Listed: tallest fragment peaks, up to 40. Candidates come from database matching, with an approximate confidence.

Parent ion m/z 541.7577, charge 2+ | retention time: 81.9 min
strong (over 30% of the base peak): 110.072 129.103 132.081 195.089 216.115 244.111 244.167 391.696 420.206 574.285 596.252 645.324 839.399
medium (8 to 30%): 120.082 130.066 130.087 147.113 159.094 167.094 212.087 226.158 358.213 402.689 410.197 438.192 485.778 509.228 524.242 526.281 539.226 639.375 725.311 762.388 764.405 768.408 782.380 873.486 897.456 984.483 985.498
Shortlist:
1) GWGHASENPK [99%]
Elemental formula: C47H67N15O15 | Error: +6.2 ppm | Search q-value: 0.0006 | Observed mass: 1081.501 Da | Cleavage: one end was not made by the enzyme | Stretches of unproven order: G1-W2
Annotated peaks: 645.32 y(6), 839.40 y(8), 244.17 y(2), 110.07 H immonium, 391.70 y(7)^2, 420.21 y(8)^2, 216.12 a(2), 574.29 y(5), 195.09 int(GH), 129.10 y(1)-18, 244.11 b(2), 596.25 b(6), 147.11 y(1), 167.09 int(GH-28), 358.21 y(3), 782.38 y(7), 509.23 b(5), 226.16 y(2)-18, 159.09 W immonium, 410.20 a(4), 438.19 b(4), 725.31 b(7), 130.09 y(1)-17

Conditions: Source organism: Homo sapiens. Sample conditions: material: RNA pull-down eluate; treatment: bait: biotinylated antisense HILPS RNA (control). The digest was prepared with trypsin. The peptide ions were fragmented by HCD; the mass spectrometer was Q Exactive.